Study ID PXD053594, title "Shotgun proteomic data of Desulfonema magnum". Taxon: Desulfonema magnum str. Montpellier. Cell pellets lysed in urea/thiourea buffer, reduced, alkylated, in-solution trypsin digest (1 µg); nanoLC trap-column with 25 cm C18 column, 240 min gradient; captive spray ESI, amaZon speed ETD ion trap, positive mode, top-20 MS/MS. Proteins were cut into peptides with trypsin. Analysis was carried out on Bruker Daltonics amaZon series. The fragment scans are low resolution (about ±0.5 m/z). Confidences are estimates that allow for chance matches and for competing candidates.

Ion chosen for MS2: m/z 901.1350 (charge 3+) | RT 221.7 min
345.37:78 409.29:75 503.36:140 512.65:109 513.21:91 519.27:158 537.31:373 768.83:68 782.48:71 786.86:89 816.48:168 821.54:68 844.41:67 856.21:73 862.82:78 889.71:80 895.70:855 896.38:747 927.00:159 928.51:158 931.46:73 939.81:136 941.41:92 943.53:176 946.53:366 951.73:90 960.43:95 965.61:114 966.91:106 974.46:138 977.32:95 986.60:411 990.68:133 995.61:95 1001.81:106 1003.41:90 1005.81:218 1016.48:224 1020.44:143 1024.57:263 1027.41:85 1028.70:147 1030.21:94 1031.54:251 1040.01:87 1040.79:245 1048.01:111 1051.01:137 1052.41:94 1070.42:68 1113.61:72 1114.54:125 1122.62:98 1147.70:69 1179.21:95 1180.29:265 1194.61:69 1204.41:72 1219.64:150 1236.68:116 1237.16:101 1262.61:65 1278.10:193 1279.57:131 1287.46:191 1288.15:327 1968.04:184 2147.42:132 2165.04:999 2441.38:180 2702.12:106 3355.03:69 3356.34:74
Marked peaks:
409.29,y3 +FDK
537.31,y4 +K
896.38,y7 +IMD
1024.57,y8 +Q
512.65,y8^2
1968.04,y16
1113.61,y19^2 +GNS
1179.21,y20^2 +M
1236.68,y21^2 +D
1287.46,y22^2 +T
345.37,b3 +KTD
946.53,b9
960.43,b17^2
2165.04,b19 +MD
519.27,y4-H2O
1114.54,b10-H2O
1016.48,b18-H2O^2
1278.10,b22^2 or y22-H2O^2
Matches: {"KTDMGNSLVWAFVLDQIMDKFDK": 0.98}
Formula: C122H189N29O36S2
Monoisotopic mass: 2700.3291 Da
Share of listed intensity explained: 37%
Observed mass: 2700.383 Da